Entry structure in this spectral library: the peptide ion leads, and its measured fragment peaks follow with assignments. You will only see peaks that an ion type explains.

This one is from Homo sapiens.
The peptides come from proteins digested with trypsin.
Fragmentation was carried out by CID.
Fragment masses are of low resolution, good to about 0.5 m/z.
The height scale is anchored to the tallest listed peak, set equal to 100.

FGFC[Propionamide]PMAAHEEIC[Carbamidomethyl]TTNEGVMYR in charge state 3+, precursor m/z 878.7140
1. 1231.77  25 <y10 iso1>
2. 1230.78  32 <y10>
3. 1149.42  14 <b20²⁺>
4. 1142.44  51 <y19²⁺>
5. 1083.85  33 <b19²⁺>
6. 1070.65  21 <y9>
7. 1055.36  100 <y18²⁺>
8. 1005.83  40 <b17²⁺>
9. 969.68  22 <y8>
10. 941.39  15 <y16²⁺ or b16²⁺>
11. 869.70  17 <y7 iso1>
12. 868.64  37 <y7>
13. 833.74  16 <b14²⁺>
14. 783.08  20 <b13²⁺>
15. 754.60  21 <y6>
16. 703.18  11 <b12²⁺>
17. 646.44  12 <b11²⁺>
18. 626.47  13 <y5 iso1>
19. 625.56  30 <y5>
20. 469.38  19 <y3>
Confidence: 85%